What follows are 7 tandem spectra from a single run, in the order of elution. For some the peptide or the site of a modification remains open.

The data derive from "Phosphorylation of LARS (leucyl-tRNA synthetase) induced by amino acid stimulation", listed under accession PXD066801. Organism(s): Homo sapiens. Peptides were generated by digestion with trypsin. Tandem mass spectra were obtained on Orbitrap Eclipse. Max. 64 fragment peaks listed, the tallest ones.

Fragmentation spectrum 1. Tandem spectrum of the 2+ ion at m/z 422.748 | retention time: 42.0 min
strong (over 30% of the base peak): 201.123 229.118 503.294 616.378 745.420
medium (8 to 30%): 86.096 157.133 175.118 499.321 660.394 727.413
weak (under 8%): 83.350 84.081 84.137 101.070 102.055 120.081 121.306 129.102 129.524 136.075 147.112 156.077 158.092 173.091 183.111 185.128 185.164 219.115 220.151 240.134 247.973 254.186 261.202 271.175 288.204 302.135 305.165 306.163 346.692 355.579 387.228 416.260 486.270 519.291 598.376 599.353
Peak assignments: 175.12 [y1 +R], 288.20 [y2 +L], 416.26 [y3 +Q], 503.29 [y4 +S], 616.38 [y5 +L], 745.42 [y6 +E], 229.12 [b2 +VE], 158.09 [y1-NH3], 271.18 [y2-NH3], 486.27 [y4-NH3], 599.35 [y5-NH3], 727.41 [y6-H2O], 201.12 [a2], 86.10 [imm L/I], 101.07 [imm Q], 102.06 [imm E]
Peptide call: VELSQLR (99%)
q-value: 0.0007; Measured neutral mass: 843.481 Da; Order not fixed by the main ion series: none

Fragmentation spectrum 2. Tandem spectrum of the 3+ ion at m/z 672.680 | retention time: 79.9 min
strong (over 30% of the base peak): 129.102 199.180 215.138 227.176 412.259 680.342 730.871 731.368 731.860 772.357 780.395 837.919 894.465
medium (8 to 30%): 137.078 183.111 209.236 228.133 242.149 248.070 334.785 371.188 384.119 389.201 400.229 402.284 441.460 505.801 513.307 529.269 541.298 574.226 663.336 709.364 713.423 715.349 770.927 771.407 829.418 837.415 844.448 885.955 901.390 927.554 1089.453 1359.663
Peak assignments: 400.23 [y3 +PQR], 529.27 [y4 +E], 715.35 [y6 +AD], 772.36 [y7 +G], 901.39 [y8 +E], 513.31 [b5], 713.42 [b7 +SL], 927.55 [b9 +LT], 505.80 [b10-H2O(2+)]
Peptide call: KDGLVSLLTTSEGADEPQR (90%)
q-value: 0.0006; Taxon: Homo sapiens; Measured neutral mass: 2015.018 Da; Order not fixed by the main ion series: K1-V5, S6-L7, L8-T9, T10-S11, A14-D15, P17-R19

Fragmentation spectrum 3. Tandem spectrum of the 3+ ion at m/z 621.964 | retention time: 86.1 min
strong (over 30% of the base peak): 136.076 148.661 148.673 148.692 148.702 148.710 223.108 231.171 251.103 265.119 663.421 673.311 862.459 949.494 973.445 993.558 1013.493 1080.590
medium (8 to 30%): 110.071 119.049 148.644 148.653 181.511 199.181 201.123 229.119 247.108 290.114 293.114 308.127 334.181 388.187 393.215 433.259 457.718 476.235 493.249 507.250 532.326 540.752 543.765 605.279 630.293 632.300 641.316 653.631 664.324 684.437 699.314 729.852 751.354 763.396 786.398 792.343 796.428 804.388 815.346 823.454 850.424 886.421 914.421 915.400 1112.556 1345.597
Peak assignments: 886.42 [y7], 973.45 [y8 +S], 543.77 [y9(2+) +I], 1345.60 [y12 +SGD], 673.31 [y12(2+)], 729.85 [y13(2+) +L], 786.40 [y14(2+) +L], 293.11 [b2 +EY], 388.19 [b3-H2O], 265.12 [a2], 110.07 [imm H], 136.08 [imm Y]
Peptide call: EYLLSGDISEAEHC[Carbamidomethyl]LK (90%)
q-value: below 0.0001; Taxon: Homo sapiens; Measured neutral mass: 1862.870 Da; Order not fixed by the main ion series: E1-Y2, S5-D7, E10-K16

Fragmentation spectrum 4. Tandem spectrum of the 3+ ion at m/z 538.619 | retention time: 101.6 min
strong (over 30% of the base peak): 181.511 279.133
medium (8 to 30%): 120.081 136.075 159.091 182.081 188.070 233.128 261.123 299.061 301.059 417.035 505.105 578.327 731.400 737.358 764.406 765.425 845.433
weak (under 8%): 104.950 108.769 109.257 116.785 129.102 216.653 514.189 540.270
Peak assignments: 737.36 [y6], 233.13 [b4(2+)], 578.33 [b5 +I], 764.41 [b6 +W], 136.08 [imm Y], 159.09 [imm W]
Peptide call: HEVVIWLGDLNYR (90%)
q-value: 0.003; Taxon: Homo sapiens; Measured neutral mass: 1612.835 Da; Order not fixed by the main ion series: H1-V4, G8-R13

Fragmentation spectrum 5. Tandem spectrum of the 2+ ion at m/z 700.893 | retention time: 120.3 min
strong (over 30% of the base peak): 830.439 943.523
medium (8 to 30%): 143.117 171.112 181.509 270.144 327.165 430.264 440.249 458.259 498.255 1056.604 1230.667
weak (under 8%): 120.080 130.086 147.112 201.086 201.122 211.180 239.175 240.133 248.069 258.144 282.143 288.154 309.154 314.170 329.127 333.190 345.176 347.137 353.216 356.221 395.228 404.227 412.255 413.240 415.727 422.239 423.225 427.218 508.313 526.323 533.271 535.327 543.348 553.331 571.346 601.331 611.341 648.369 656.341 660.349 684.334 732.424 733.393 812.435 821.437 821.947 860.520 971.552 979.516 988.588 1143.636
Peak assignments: 147.11 [y1 +K], 830.44 [y7], 415.73 [y7(2+)], 943.52 [y8 +L], 1056.60 [y9 +I], 1143.64 [y10 +S], 258.14 [b2 +EK], 345.18 [b3 +S], 458.26 [b4 +I], 571.35 [b5 +L], 130.09 [y1-NH3], 201.12 [y2-NH3], 812.44 [y7-H2O], 240.13 [b2-H2O], 327.17 [b3-H2O], 440.25 [b4-H2O], 553.33 [b5-H2O], 430.26 [a4], 543.35 [a5]
Peptide call: EKSILQAQERAK (90%)
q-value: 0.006; Taxon: Homo sapiens; Measured neutral mass: 1399.771 Da; Order not fixed by the main ion series: E1-K2, Q6-A11

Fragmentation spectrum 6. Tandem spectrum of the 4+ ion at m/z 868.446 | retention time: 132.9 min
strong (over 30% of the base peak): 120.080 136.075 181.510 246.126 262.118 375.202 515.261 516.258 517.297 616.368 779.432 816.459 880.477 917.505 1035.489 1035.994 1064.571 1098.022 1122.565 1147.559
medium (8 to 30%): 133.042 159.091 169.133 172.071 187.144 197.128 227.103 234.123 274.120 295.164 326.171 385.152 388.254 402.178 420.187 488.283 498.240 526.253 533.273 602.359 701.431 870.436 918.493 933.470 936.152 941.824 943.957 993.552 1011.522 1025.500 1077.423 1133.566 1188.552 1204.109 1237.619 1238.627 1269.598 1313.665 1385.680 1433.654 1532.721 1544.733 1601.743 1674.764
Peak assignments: 602.36 [y5], 701.43 [y6 +V], 816.46 [y7 +D], 917.51 [y8 +T], 1064.57 [y9 +F], 1098.02 [b20(2+)], 1147.56 [b21(2+) +V], 1204.11 [b22(2+) +I], 1385.68 [b25(2+) +FTD], 120.08 [imm F]
Peptide call: DDVSISVEEGKENILHVSENVIFTDVNSILR (60%)
Measured neutral mass: 3469.755 Da
Apparently also in the isolation window: GNFTLPEVAEC[Carbamidomethyl]FDEITYVELQK/3 at m/z 868.08, with 172.07 [b2], 388.25 [y3], 420.19 [b4], 517.30 [y4], 533.27 [b5], 616.37 [y5], 779.43 [y6], 880.48 [y7], 1544.73 [y12]

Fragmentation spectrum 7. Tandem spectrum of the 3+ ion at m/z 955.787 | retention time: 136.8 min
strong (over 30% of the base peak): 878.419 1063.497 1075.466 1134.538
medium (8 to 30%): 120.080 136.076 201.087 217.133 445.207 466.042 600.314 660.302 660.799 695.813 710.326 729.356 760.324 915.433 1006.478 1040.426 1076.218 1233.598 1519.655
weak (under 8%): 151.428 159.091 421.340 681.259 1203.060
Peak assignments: 710.33 [y5], 878.42 [y7 +PA], 1006.48 [y8 +Q], 1063.50 [y9 +G], 1134.54 [y10 +A], 1233.60 [y11 +V], 600.31 [b5], 729.36 [b6 +E], 915.43 [b7 +W], 1075.47 [b8 +C[Carbamidomethyl]], 1519.66 [b12], 217.13 [a2], 201.09 [internal-AE], 445.21 [internal-PFAE], 120.08 [imm F], 159.09 [imm W]
Peptide call: FPQLNEWC[Carbamidomethyl]PFAELVAGQPAFEVC[Carbamidomethyl]R (90%)
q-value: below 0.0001; Taxon: Homo sapiens; Measured neutral mass: 2864.339 Da; Order not fixed by the main ion series: F1-N5, P9-E12, P18-A19, F20-R24